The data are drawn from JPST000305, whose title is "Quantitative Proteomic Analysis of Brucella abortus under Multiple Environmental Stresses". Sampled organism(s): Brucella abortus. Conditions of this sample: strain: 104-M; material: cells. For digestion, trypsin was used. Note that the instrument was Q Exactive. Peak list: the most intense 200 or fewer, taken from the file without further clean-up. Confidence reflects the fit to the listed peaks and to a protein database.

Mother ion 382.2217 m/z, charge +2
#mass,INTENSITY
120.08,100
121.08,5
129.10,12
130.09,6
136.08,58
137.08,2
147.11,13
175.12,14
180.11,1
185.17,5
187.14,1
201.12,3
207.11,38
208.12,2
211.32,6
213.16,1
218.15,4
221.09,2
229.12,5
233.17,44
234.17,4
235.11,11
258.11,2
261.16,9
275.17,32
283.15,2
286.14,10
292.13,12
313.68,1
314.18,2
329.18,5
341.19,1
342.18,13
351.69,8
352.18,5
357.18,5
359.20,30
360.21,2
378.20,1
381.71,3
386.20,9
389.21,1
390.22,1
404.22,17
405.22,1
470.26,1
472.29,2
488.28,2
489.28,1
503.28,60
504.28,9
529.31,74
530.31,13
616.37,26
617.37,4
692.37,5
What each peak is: 147.11 = y1 +K | 218.15 = y2 +A | 275.17 = y3 +G | 404.22 = y4 +E | 503.28 = y5 +V | 616.37 = y6 +L | 261.16 = b2 +FL | 129.10 = y1-H2O | 130.09 = y1-NH3 | 201.12 = y2-NH3 | 386.20 = y4-H2O | 233.17 = a2 | 185.17 = internal LV-CO | 213.16 = internal LV | 229.12 = internal VE | 258.11 = internal EGA | 286.14 = internal VEG | 357.18 = internal VEGA | 120.08 = immonium F | 121.08 = immonium F iso1 | 234.17 = a2 iso1 | 504.28 = y5 iso1 | 617.37 = y6 iso1
Putative peptide: FLVEGAK, confident
Chemical formula: C36H58N8O10
Monoisotopic mass: 762.4276 Da
Precursor mass error: +1.6 ppm
Explained intensity: 54%
Backbone bonds with an ion: 6 of 6
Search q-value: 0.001
Protein: DNA polymerase III subunit chi (BruAb1_0709, Q57E50)
Location: 89-95
Taxon: Brucella abortus
Order taken from the database: none
Further peaks fit a co-eluting peptide: AYGLPSR, 2+, precursor 382.21. Ions: 175.12 = y1 | 235.11 = b2 | 292.13 = b3 | 359.20 = y3 | 405.22 = b4 | 472.29 = y4 | 529.31 = y5 | 692.37 = y6